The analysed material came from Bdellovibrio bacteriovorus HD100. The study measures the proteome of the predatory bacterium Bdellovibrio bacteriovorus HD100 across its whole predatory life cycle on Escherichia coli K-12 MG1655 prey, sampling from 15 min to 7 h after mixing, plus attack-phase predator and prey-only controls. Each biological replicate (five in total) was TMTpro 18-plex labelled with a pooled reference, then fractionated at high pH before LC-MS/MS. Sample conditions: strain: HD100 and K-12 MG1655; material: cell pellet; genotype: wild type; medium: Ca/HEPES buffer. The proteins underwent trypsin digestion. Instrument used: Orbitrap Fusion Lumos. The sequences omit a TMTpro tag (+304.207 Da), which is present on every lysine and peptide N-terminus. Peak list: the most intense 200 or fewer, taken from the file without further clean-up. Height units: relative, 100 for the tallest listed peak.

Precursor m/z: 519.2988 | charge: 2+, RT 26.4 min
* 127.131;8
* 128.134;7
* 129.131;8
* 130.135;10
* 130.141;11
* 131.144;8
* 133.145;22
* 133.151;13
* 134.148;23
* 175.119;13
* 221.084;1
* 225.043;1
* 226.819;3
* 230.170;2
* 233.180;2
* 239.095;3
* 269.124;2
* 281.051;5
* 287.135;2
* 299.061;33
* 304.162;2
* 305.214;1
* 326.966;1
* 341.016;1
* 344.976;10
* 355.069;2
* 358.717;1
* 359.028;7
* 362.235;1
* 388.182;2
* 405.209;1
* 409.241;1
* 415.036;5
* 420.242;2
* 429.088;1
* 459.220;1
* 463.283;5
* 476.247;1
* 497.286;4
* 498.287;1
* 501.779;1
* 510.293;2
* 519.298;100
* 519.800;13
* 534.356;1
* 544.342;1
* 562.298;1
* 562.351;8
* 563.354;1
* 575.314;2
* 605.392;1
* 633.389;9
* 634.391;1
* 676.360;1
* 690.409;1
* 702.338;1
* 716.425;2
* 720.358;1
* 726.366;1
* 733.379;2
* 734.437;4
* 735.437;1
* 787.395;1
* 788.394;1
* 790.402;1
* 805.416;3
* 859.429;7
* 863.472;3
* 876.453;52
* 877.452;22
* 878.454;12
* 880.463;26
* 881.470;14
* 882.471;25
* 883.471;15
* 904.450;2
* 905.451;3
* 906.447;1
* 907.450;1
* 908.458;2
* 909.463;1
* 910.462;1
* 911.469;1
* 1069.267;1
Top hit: GTVATER
Assignment confidence: 99%
Other candidates: none close
Precursor error: -0.7 ppm
Matched intensity: 51%
Bond coverage: 6 of 6
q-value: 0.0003
Source protein: Signal peptide peptidase (sppA, Q6MP04)
Residues the ladder does not order: none
Fragment ions:
175.119  y1
304.162  y2
405.209  y3
476.247  y4
575.314  y5
676.360  y6
362.235  b1
463.283  b2
562.351  b3
633.389  b4
734.437  b5
863.472  b6
287.135  y2-NH3
388.182  y3-NH3
459.220  y4-NH3
544.342  b3-H2O
716.425  b5-H2O
534.356  a3
605.392  a4
510.293  p-H2O++
519.298  p++
305.214  intact tag
127.131  reporter ion
128.134  reporter ion
129.131  reporter ion
130.135  reporter ion
130.141  reporter ion
131.144  reporter ion
133.145  reporter ion
133.151  reporter ion
134.148  reporter ion
519.800  p++ isotope
563.354  b3 isotope
634.391  b4 isotope
735.437  b5 isotope